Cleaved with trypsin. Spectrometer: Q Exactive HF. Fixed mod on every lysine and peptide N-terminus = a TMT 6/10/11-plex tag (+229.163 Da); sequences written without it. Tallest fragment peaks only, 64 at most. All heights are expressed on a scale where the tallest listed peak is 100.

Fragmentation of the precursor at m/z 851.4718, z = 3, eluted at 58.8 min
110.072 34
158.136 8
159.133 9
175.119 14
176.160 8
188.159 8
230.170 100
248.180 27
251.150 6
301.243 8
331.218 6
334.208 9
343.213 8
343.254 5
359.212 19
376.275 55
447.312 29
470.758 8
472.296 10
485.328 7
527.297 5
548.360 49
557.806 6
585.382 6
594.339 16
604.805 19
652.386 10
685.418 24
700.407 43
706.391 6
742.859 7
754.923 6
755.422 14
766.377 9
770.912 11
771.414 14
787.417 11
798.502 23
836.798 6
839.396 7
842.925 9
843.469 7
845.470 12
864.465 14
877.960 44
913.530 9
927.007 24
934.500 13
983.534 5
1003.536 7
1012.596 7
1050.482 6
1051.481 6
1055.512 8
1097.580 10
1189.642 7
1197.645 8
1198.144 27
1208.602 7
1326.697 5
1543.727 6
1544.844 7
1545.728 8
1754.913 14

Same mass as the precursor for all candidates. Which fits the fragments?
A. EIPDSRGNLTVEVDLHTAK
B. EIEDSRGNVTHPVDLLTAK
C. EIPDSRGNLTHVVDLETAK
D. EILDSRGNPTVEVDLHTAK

D, that is, EILDSRGNPTVEVDLHTAK.

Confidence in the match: 99%
Explained peaks: y_1 at 376.275, y_2 at 447.312, y_3 at 548.360, y_4 at 685.418, y_4 2+ at 343.213, y_5 at 798.502, y_6 at 913.530, y_7 at 1012.596, y_15 2+ at 927.007, b_1 at 359.212, b_2 at 472.296, b_3 at 585.382, b_4 at 700.407, b_8 2+ at 557.806, b_11 2+ at 706.391, b_12 2+ at 770.912, b_14 at 1754.913, b_14 2+ at 877.960, b_15 2+ at 934.500, y_4-H2O 2+ at 334.208, b_7-NH3 at 983.534, b_8-NH3 at 1097.580, a_1 at 331.218, prec-H2O 3+ at 845.470, int LH at 251.150, imm. H at 110.072, cleaved tag at 230.170, b_12 2+ iso1 at 771.414